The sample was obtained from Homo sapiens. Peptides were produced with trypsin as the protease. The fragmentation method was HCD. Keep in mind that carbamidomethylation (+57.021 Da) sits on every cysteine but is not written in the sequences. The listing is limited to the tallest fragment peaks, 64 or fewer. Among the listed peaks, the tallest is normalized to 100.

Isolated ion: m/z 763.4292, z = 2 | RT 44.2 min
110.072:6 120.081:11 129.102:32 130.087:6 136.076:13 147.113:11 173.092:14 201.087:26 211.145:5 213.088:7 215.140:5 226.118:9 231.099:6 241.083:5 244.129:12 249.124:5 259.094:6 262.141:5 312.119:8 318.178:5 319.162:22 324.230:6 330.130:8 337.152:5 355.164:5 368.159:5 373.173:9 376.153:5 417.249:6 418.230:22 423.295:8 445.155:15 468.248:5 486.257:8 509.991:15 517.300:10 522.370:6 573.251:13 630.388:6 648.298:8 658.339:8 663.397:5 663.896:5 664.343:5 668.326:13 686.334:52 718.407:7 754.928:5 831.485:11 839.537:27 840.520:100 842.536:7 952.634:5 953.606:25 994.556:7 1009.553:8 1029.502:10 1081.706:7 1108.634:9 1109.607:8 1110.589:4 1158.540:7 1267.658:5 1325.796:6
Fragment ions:
- 129.102: y1-H2O
- 130.087: y1-NH3
- 147.113: y1
- 173.092: a2
- 201.087: b2
- 211.145: internal IP
- 231.099: internal EE-CO
- 241.083: internal EE-H2O
- 244.129: y2-H2O
- 259.094: internal EE
- 262.141: y2
- 312.119: b3-H2O
- 319.162: y3
- 324.230: internal IPL
- 330.130: b3
- 355.164: internal EDK-H2O
- 373.173: internal EDK
- 418.230: y4
- 423.295: internal PLLV
- 445.155: b4
- 486.257: internal EDKI
- 517.300: y5
- 573.251: b5
- 630.388: y6
- 658.339: a6
- 663.397: y12^2
- 663.896: y12^2 M+1
- 668.326: b6-H2O
- 686.334: b6
- 840.520: y8
- 953.606: y9
- 1009.553: b9
- 1081.706: y10
- 1108.634: b10
Candidates, best first: {"AEEDKIPLLVVGN[Deamidated]K": "high"}
Mods: deamidation on N13 | Theoretical neutral mass: 1524.8399 Da | Bond coverage: 11 of 13 | From protein: Ras-related protein Ral-B (RALB, P11234) | Protein positions: 116-129 | Species: Homo sapiens | Stretches of unproven order: A1-E2, P7-L8